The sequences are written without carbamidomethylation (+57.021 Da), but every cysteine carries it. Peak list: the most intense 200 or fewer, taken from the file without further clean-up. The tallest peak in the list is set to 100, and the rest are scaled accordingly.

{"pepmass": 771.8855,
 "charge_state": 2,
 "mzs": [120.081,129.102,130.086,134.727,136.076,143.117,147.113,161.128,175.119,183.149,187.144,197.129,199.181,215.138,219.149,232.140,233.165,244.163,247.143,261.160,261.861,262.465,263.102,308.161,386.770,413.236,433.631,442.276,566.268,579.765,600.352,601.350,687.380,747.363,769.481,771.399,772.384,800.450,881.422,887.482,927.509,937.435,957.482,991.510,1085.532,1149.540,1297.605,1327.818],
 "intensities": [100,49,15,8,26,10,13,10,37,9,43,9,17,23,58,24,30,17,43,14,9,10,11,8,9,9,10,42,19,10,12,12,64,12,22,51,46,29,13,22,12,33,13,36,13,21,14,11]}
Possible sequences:
* VFFDM[Oxidation]SLSGTPIGR (99%)
Formula: C69H107N17O21S
Intensity explained: 43%
Backbone bonds with an ion: 9 of 13
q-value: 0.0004
Organism: Arabidopsis thaliana
Precursor neutral mass: 1541.756 Da
Peak labels: 120.081 immonium F, 687.380 y7, 219.149 a2, 247.143 b2, 442.276 y4, 175.119 y1, 800.450 y8, 232.140 y2, 887.482 y9, 1149.540 y11, 566.268 y11-18^2, 600.352 y6, 263.102 internal FD

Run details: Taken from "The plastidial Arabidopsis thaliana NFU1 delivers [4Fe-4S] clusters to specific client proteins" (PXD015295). The sample was taken from Arabidopsis thaliana. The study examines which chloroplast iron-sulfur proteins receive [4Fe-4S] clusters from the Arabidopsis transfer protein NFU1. Recorded for this sample: material: seedlings; time: 14 days; extract: anti-GFP co-immunoprecipitate. Digestion was done with trypsin. The data come from Q Exactive. Fragment peaks have been charge-reduced to 1+ wherever their charge could be determined.